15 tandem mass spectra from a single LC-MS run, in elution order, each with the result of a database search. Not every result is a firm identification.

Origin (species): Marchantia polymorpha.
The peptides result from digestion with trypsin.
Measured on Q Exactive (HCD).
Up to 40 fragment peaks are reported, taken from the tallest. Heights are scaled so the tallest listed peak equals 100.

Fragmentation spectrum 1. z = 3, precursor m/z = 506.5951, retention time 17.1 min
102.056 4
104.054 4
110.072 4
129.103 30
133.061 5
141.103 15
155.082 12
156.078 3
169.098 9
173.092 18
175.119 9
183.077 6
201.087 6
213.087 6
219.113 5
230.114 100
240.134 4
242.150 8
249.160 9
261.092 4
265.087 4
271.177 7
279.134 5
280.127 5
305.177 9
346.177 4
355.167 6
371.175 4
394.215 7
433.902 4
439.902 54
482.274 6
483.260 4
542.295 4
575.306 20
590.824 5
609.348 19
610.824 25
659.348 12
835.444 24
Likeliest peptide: EAPAGEKPEPVRTH (prob. 0.99)
Bonds covered: 7 of 13
Peak assignments: y1 (156.078); y5 (609.348); y5^2 (305.177); y7 (835.444); y8^2 (482.274); y10^2 (575.306); y11^2 (610.824); y12^2 (659.348); y12^3 (439.902); b2 (201.087); b2-18 (183.077); b3-18 (280.127); a1 (102.056); a2 (173.092); internal-APA (240.134); internal-PAGEK (483.260); H immonium (110.072)

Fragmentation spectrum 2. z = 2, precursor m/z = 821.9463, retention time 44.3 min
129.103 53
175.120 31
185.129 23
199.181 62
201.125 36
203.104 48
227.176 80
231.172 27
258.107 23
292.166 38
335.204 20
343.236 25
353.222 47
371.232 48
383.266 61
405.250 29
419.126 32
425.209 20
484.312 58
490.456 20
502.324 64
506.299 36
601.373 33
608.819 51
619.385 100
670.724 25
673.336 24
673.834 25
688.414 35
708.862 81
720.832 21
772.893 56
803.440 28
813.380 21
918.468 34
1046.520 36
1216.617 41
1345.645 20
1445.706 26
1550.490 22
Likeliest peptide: ILAEGIQDDKANVTR (prob. 0.99)
Bonds covered: 8 of 14
Source protein: Arogenate dehydratase (AXG93_4010s1270, A0A176VH86)
Peak assignments: y1 (175.120); y6 (688.414); y7 (803.440); y8 (918.468); y9 (1046.520); y11 (1216.617); y11^2 (608.819); y12 (1345.645); y12^2 (673.336); y13^2 (708.862); b2 (227.176); a2 (199.181); internal-AEG (258.107); y12^2+i (673.834)

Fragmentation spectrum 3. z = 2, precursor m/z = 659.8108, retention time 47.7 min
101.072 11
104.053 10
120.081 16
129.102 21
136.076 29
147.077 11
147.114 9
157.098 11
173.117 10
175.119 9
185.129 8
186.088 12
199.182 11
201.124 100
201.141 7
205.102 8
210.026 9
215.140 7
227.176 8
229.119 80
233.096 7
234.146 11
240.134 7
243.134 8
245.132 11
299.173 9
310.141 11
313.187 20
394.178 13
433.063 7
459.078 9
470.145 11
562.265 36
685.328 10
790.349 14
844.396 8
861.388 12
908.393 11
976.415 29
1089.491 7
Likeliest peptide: DLLDANNPAC[+57.0215]SK as its M+1 isotope (prob. 0.99)
Bonds covered: 8 of 11
Source protein: At4g14310 8-bladed propeller domain-containing protein (AXG93_854s1040, A0A176VCZ7)
Peak assignments: y1 (147.114); y2 (234.146); y3 (394.178); y5 (562.265); y7 (790.349); y8 (861.388); y9 (976.415); y10 (1089.491); b2 (229.119); y1-18 (129.102); a2 (201.124); internal-AN (186.088); internal-LL-28 (199.182); internal-LL (227.176)

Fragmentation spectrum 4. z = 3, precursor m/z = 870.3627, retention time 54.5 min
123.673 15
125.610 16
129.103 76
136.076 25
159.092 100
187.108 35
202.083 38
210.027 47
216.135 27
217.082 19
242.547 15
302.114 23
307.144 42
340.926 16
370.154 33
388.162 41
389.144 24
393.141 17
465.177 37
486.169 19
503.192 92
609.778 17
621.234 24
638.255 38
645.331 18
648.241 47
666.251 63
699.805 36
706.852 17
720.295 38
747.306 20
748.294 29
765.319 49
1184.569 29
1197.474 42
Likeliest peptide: SKDFN[+0.9840]SADTEDYRETSGPWDC[+57.0215]K (prob. 0.60)
Peak assignments: y2 (307.144); y11^2 (699.805); y20^2 (1197.474); b2 (216.135); y1-18 (129.103); Y immonium (136.076); W immonium (159.092)

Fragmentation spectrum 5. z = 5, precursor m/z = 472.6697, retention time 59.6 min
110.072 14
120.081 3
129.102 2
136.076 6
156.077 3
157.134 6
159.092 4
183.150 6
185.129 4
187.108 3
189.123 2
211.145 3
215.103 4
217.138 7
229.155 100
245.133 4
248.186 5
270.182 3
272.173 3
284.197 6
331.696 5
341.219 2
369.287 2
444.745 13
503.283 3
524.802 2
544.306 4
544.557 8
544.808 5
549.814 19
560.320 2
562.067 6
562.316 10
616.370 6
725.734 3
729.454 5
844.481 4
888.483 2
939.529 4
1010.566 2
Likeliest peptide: IAGGEIIRIEAHPIPEHPRPR as its M+1 isotope (prob. 0.90)
Bonds covered: 5 of 20
Peak assignments: y2 (272.173); y5^2 (331.696); y7 (888.483); y7^2 (444.745); y9^2 (549.814); b2 (185.129); a2 (157.134); H immonium (110.072)

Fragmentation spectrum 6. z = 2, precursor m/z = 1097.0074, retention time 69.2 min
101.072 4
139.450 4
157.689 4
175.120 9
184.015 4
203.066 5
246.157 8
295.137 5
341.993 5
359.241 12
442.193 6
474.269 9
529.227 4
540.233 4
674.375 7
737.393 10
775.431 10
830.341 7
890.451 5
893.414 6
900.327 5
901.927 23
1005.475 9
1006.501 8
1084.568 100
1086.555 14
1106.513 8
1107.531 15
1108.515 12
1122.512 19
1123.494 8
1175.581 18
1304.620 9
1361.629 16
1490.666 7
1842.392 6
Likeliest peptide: VSDSPSQEGEGLDDTSLDLAR as its M+2 isotope (prob. 0.99)
Bonds covered: 13 of 20
Peak assignments: y1 (175.120); y2 (246.157); y3 (359.241); y4 (474.269); y6 (674.375); y7 (775.431); y8 (890.451); y9 (1005.475); y11 (1175.581); y12 (1304.620); y13 (1361.629); y14 (1490.666); y17^2 (901.927); b8 (830.341); y17-17^2 (893.414); internal-PSQE (442.193)

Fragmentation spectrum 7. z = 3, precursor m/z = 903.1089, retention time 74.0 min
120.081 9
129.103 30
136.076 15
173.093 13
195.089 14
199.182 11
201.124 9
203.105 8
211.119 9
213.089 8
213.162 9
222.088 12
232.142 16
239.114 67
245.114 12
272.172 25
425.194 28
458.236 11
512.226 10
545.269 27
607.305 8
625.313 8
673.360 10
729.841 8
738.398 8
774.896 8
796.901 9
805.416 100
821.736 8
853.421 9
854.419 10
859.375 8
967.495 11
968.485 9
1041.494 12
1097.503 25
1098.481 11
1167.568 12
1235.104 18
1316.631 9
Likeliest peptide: THWSLLDEDPPVASNEEIKSPEGR as its M+1 isotope (prob. 0.99)
Bonds covered: 12 of 23
Peak assignments: y2 (232.142); y4 (458.236); y5 (545.269); y6 (673.360); y12 (1316.631); y15^2 (805.416); y19^2 (1041.494); b2 (239.114); b3 (425.194); b4 (512.226); b5 (625.313); b6 (738.398); b7 (853.421); b9 (1097.503); y15-17^2 (796.901); y16-17^2 (854.419); b5-18 (607.305); a2 (211.119); internal-SL (201.124); internal-DP (213.089)

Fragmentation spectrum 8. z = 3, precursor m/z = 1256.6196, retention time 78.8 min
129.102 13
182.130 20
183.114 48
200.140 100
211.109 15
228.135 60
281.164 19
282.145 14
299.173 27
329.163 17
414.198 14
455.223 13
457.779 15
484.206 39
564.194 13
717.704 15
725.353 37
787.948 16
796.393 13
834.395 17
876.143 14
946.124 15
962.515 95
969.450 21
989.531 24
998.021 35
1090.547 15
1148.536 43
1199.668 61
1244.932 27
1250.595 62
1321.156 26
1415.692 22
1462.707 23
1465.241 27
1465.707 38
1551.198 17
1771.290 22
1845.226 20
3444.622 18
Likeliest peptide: QVADSSSYTSTSASEASLAPGKGDGNVPIGQLSQELSK as its M+1 isotope (prob. 0.60)
Peak assignments: y9 (989.531); y11 (1199.668); y19^2 (962.515); y30^2 (1465.241); b2 (228.135); b3 (299.173); b4 (414.198); y1-18 (129.102); b2-17 (211.109); b3-18 (281.164); b3-17 (282.145); b5-17 (484.206); a2 (200.140); internal-PGKGD (455.223)

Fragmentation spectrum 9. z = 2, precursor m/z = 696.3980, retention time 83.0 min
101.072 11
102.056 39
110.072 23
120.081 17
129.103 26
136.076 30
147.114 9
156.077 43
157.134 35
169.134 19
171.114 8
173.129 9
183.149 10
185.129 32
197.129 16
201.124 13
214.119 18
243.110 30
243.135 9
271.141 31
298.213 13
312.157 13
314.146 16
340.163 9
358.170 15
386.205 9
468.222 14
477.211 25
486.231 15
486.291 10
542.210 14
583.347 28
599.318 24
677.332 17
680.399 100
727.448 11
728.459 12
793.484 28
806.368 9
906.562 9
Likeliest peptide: [+43.0058]-GLGSQILPPPIEK (prob. 0.90)
Bonds covered: 9 of 12
Source protein: Vesicle-fusing ATPase (AXG93_1847s1450, A0A176VH70)
Peak assignments: y1 (147.114); y4 (486.291); y5 (583.347); y6 (680.399); y7 (793.484); y8 (906.562); b2 (214.119); b3 (271.141); b4 (358.170); b5 (486.231); b6 (599.318); y1-18 (129.103); b4-18 (340.163); b5-18 (468.222); internal-LGSQ (386.205); Q immonium (101.072); E immonium (102.056)

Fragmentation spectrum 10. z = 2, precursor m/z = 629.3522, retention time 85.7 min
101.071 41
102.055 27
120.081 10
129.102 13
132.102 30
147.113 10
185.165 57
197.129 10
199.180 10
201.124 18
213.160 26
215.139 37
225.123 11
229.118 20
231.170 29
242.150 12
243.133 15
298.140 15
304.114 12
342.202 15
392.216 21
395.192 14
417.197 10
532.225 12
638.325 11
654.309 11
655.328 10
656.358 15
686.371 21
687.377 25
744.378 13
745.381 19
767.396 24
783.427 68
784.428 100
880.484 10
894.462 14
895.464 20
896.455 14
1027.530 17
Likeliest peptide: ELEGKDILEVL (prob. 0.40) or ELEGKDILEVI (prob. 0.40)
Peak assignments for the leading candidate: y1 (132.102); y2 (231.170); b2 (243.133); b9 (1027.530); y2-18 (213.160); y3-18 (342.202); b2-18 (225.123); b6-18 (654.309); b7-18 (767.396); b8-18 (880.484); a1 (102.055); a2 (215.139)

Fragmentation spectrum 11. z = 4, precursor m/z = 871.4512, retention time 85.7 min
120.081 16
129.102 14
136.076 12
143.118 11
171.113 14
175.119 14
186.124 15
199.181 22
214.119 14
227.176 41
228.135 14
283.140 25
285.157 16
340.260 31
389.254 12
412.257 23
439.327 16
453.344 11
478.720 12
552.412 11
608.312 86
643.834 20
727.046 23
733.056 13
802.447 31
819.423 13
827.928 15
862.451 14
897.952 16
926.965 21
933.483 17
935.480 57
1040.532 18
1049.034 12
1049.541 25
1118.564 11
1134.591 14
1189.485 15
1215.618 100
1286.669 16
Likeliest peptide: QVHIIQAELHDELQSAGLN[+0.9840]VAPGQMGENITIR (prob. 0.65) or QVHIIQAELHDELQSAGLNVAPGQMGENITIR as its M+1 isotope (prob. 0.25)
Source protein: MOSC domain-containing protein (Mp_4g08920, A0AAF6B7X2)
Peak assignments for the leading candidate: y1 (175.119); y3 (389.254); y7 (802.447); y8 (933.483); y10 (1118.564); y11 (1215.618); y11^2 (608.312); y12 (1286.669); y12^2 (643.834); b2 (228.135); b14^2 (827.928); b17^2 (935.480); b19^2 (1049.541); b20^3 (733.056); b21^2 (1134.591); y3-18^2 (186.124); b14-17^2 (819.423); b15-18^2 (862.451); b16-18^2 (897.952); b17-17^2 (926.965); b19-18^2 (1040.532); internal-GL-28 (143.118); internal-GL (171.113); internal-II-28 (199.181); internal-II (227.176); internal-PGQ (283.140)

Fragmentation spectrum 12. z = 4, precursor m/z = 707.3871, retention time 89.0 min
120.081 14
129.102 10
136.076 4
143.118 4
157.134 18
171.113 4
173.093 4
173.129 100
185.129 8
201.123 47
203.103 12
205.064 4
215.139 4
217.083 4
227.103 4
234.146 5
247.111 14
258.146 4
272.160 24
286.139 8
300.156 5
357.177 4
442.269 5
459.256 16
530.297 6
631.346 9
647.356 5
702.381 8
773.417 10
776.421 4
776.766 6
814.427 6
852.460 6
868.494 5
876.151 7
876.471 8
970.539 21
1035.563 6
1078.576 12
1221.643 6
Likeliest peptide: SIALDGLSEPEISKKLEELAATAPQSK as its M+1 isotope (prob. 0.90)
Bonds covered: 12 of 26
Source protein: Ribosomal protein/NADH dehydrogenase domain-containing protein (MARPO_0012s0093, A0A2R6XJ62)
Peak assignments: y2 (234.146); y4 (459.256); y5 (530.297); y6 (631.346); y7 (702.381); y8 (773.417); y18^2 (970.539); y20^2 (1078.576); y23^3 (814.427); b2 (201.123); b3 (272.160); b18^3 (647.356); y1-18 (129.102); y3-17^2 (173.093); y9-18 (868.494); b15-17^2 (776.421); a2 (173.129); internal-GL-28 (143.118); internal-IA-28 (157.134); internal-GL (171.113); internal-IA (185.129); internal-SE (217.083); internal-EP (227.103); internal-GLS (258.146); internal-LDG (286.139); internal-ALD (300.156); internal-ALDG (357.177)

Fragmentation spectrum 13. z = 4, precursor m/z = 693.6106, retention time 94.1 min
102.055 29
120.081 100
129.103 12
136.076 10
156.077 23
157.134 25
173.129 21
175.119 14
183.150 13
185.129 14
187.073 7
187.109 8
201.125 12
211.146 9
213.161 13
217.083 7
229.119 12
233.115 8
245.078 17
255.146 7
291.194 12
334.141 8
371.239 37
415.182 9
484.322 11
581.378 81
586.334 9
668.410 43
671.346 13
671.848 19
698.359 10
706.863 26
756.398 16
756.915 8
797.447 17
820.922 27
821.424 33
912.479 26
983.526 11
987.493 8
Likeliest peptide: AIDKKIDDVVEDAVEFADESPLPVR as its M+1 isotope (prob. 0.99)
Bonds covered: 13 of 24
Source protein: Pyruvate dehydrogenase E1 component subunit alpha (AXG93_1052s1020, A0A176VU04)
Peak assignments: y1 (175.119); y3 (371.239); y4 (484.322); y5 (581.378); y5^2 (291.194); y6 (668.410); y7 (797.447); y8 (912.479); y9 (983.526); b2 (185.129); b12^2 (671.346); b13^2 (706.863); b14^2 (756.398); b15^2 (820.922); b18^2 (987.493); b13-17^2 (698.359); a2 (157.134); internal-PL-28 (183.150); internal-DA (187.073); internal-ID-28 (201.125); internal-PL (211.146); internal-ES (217.083); internal-ID (229.119); internal-ED (245.078); internal-FAD (334.141); internal-VEDA (415.182); E immonium (102.055); F immonium (120.081); b12^2+i (671.848); b15^2+i (821.424)

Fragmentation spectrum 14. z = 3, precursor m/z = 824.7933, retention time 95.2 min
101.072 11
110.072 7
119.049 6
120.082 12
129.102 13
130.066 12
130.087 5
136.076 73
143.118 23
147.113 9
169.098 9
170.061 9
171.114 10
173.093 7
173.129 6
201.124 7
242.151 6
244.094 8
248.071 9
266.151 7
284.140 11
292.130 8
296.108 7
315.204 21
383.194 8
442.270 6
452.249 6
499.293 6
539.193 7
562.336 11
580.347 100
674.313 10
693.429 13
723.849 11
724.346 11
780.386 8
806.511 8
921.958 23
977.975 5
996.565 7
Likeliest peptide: VTGALGLTTSLISC[+57.0215]YQLLPPAPAK as its M+1 isotope (prob. 0.90)
Bonds covered: 9 of 23
Source protein: Peroxisomal membrane protein 11C (AXG93_411s1280, A0A176VH76)
Peak assignments: y1 (147.113); y3 (315.204); y5^2 (242.151); y6 (580.347); y7 (693.429); y8 (806.511); b2 (201.124); b5 (442.270); b6 (499.293); y1-18 (129.102); y1-17 (130.087); b11-18 (996.565); a2 (173.129); internal-LG-28 (143.118); internal-PA (169.098); internal-LG (171.114); internal-SC[+57.0215] (248.071); internal-PPA (266.151); internal-YQ (292.130); internal-SC[+57.0215]YQ (539.193); Q immonium (101.072); Y immonium (136.076)

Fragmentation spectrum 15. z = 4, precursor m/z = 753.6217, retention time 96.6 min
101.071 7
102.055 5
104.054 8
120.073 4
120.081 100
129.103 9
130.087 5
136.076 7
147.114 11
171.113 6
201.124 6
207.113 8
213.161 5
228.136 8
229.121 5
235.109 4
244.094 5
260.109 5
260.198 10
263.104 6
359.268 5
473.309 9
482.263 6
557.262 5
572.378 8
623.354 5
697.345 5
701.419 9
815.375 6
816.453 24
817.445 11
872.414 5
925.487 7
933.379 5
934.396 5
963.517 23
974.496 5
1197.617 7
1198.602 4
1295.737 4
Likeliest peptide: LGGEMEMQGIDPEKNLASFFDEVNVIK as its M+1 isotope (prob. 0.99)
Bonds covered: 14 of 26
Peak assignments: y1 (147.114); y2 (260.198); y3 (359.268); y4 (473.309); y5 (572.378); y6 (701.419); y7 (816.453); y8 (963.517); y8^2 (482.263); y10 (1197.617); y16^2 (925.487); b2 (171.113); b3 (228.136); b9 (933.379); b15^2 (815.375); y1-18 (129.103); y1-17 (130.087); y17-17^2 (974.496); internal-ID-28 (201.124); internal-SF-28 (207.113); internal-VI (213.161); internal-ID (229.121); internal-SF (235.109); internal-GGE (244.094); internal-MQ (260.109); internal-FD (263.104); Q immonium (101.071); E immonium (102.055); M immonium (104.054); F immonium (120.081)